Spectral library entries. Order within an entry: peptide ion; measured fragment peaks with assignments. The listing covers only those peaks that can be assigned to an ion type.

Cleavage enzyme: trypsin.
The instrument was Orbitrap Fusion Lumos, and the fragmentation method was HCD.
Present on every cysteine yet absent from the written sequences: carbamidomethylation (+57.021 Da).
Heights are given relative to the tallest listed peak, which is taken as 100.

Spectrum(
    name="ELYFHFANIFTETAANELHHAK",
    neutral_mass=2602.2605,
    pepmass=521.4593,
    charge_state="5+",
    data={120.081: (100, "imm F"), 546.284: (38, "y10++"), 136.076: (35, "imm Y"), 661.331: (25, "y12++"), 1022.476: (23, "b8"), 495.761: (20, "y9++"), 1004.465: (19, "b8-H2O"), 460.243: (18, "y8++"), 610.807: (15, "y11++"), 652.326: (13, "y12-H2O++"), 492.270: (13, "y4"), 355.210: (13, "y3"), 215.140: (12, "a2"), 919.477: (12, "y8"), 601.802: (10, "y11-H2O++"), 725.860: (10, "y13-H2O++"), 848.439: (10, "y7"), 231.099: (10, "internal TE"), 203.103: (9, "internal TE-CO"), 145.098: (8, "internal TA-CO"), 605.355: (8, "y5"), 218.151: (8, "y2"), 1135.560: (7, "b9"), 537.279: (7, "y10-H2O++"), 129.103: (6, "y1-H2O"), 890.422: (6, "b7-H2O"), 285.136: (6, "internal FH"), 424.723: (6, "y7++"), 147.113: (6, "y1"), 1117.550: (6, "b9-H2O"), 734.397: (5, "y6"), 511.742: (5, "b8++"), 200.140: (5, "y2-H2O"), 110.072: (5, "imm H"), 990.514: (5, "y9"), 225.124: (5, "b2-H2O"), 173.093: (5, "internal TA"), 819.385: (5, "b6-H2O"), 1091.561: (4, "y10"), 213.088: (4, "internal TE-H2O")}
)
Conf.: near certain, 99%

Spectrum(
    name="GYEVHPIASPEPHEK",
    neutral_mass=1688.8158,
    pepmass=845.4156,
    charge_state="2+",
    data={1104.570: (100, "y10"), 586.264: (58, "b5"), 510.269: (50, "y4"), 558.269: (40, "a5"), 110.072: (38, "imm H"), 350.136: (22, "b3"), 235.120: (21, "internal HP"), 1180.565: (19, "b11"), 621.319: (16, "y11++"), 221.093: (15, "b2"), 193.098: (14, "a2"), 129.103: (14, "y1-H2O"), 736.365: (13, "y6"), 894.434: (12, "y8"), 612.816: (11, "y11-H2O++ iso1"), 823.398: (11, "y7"), 237.135: (11, "internal VH"), 1241.629: (10, "y11"), 612.314: (9, "y11-H2O++"), 449.205: (8, "b4"), 276.156: (7, "y2"), 1086.561: (7, "y10-H2O"), 413.216: (7, "y3"), 867.438: (7, "b8"), 1007.518: (6, "y9"), 258.146: (6, "y2-H2O"), 796.402: (6, "b7"), 954.470: (6, "b9"), 364.163: (5, "internal EPH"), 552.788: (5, "y10++"), 492.259: (5, "y4-H2O"), 147.113: (5, "y1"), 207.125: (5, "internal HP-CO"), 772.365: (4, "b14++"), 209.140: (4, "internal VH-CO"), 595.310: (4, "internal PIASPE"), 136.076: (4, "imm Y"), 670.855: (4, "y12++"), 421.209: (4, "a4")}
)
Conf.: near certain, 99%

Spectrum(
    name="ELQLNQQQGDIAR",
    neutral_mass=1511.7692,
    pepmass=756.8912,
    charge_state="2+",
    data={1029.508: (100, "y9"), 353.183: (94, "b3-H2O"), 215.140: (78, "a2"), 1142.590: (56, "y10"), 175.119: (56, "y1"), 787.406: (54, "y7"), 371.194: (51, "b3"), 915.464: (48, "y8"), 101.071: (48, "imm Q"), 531.290: (46, "y5"), 659.349: (45, "y6"), 246.157: (36, "y2"), 359.241: (34, "y3"), 225.124: (30, "b2-H2O"), 242.151: (26, "internal LQ"), 626.825: (24, "y11-H2O++"), 1012.478: (23, "y9-NH3"), 243.134: (22, "b2"), 898.440: (21, "y8-NH3"), 102.055: (20, "a1"), 243.110: (16, "internal NQ"), 1270.653: (14, "y11"), 214.156: (12, "internal LQ-CO"), 770.383: (12, "y7-NH3")}
)
Conf.: near certain, 99%